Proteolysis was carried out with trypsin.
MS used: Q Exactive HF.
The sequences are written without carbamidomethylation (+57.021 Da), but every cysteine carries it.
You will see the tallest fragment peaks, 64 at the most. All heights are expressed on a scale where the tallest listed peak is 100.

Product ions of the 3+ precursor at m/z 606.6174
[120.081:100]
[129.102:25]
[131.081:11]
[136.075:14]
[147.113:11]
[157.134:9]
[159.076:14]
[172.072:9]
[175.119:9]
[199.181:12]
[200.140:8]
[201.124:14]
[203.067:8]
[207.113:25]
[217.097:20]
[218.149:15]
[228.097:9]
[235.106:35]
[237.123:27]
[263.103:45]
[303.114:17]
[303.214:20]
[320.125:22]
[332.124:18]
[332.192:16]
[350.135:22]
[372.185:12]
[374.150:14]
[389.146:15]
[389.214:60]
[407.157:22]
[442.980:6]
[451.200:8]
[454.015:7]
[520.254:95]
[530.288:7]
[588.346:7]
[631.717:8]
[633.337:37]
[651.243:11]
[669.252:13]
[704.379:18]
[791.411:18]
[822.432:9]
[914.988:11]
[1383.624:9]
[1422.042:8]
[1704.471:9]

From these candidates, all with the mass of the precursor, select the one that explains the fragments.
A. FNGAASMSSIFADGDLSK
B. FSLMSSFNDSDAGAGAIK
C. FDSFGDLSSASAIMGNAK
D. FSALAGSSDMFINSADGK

(C)

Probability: 99%
Explained peaks: 120.081 [immonium F], 520.254 [y5], 389.214 [y4], 263.103 [b2], 633.337 [y6], 235.106 [a2], 129.102 [y1-H2O], 320.125 [internal FGD], 407.157 [internal DSFG], 350.135 [b3], 791.411 [y8], 704.379 [y7], 332.124 [b3-H2O], 303.114 [internal MGN], 332.192 [y3], 218.149 [y2], 374.150 [internal MGNA], 159.076 [internal SA], 201.124 [y2-NH3], 669.252 [b6], 372.185 [y4-NH3], 131.081 [internal SA-CO], 651.243 [b6-H2O], 147.113 [y1], 172.072 [internal GN], 203.067 [internal DS], 200.140 [y2-H2O]